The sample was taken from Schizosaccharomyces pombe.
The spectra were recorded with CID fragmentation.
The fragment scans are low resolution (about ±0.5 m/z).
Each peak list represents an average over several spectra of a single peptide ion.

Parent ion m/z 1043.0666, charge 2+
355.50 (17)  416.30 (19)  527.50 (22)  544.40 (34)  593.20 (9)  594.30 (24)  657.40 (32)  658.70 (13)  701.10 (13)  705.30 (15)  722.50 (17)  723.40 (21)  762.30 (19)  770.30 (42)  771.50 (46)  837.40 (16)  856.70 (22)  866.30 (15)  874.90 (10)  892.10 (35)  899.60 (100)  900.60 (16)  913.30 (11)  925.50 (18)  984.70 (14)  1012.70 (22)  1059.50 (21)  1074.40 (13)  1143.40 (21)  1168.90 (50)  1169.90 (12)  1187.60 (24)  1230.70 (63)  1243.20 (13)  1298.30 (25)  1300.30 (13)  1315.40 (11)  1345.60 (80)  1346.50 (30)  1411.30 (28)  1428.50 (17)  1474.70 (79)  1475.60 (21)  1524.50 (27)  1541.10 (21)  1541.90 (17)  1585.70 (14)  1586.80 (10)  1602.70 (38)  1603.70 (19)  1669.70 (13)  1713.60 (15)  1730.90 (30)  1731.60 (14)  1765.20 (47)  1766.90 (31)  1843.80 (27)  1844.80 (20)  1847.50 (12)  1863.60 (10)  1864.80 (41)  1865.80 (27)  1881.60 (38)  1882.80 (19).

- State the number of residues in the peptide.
  It has 18 residues.

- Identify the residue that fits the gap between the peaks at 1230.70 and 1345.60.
  With a residue mass of 115.03, aspartate (D) matches the gap of 114.90.

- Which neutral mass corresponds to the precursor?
  Applying (m/z − 1.00728) × 2 yields 2084.119 Da.

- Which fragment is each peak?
  416.30 (y4); 544.40 (y5 +Q); 657.40 (y6 +I); 770.30 (y7 +I); 899.60 (y8 +E); 1012.70 (y9 +L); 1143.40 (y10 +M); 1230.70 (y11 +S); 1345.60 (y12 +D); 1474.70 (y13 +E); 1602.70 (y14 +Q); 1730.90 (y15 +Q); 866.30 (y15++); 1843.80 (y16 +I); 1315.40 (b11); 1428.50 (b12 +I); 1669.70 (b14 +IQ); 1585.70 (y14-NH3); 593.20 (b5-H2O); 594.30 (b5-NH3); 722.50 (b6-H2O); 723.40 (b6-NH3); 837.40 (b7-H2O); 925.50 (b8-NH3); 900.60 (y8 M+1); 1346.50 (y12 M+1); 1475.60 (y13 M+1); 1586.80 (y14-NH3 M+1); 1603.70 (y14 M+1); 1844.80 (y16 M+1)

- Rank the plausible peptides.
  QIIQQEDSMLEIIQLVGK 0.99

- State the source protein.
  V-type proton ATPase catalytic subunit A (vma1, P31406), residues 489 to 506.

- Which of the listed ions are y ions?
  y4, y5, y6, y7, y8, y9, y10, y11, y12, y13, y14, y15 and y16.

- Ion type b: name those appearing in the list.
  b11, b12 and b14.

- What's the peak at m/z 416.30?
  Peak at m/z 416.30, assigned y4: the last 4 residues (LVGK), charge 1+.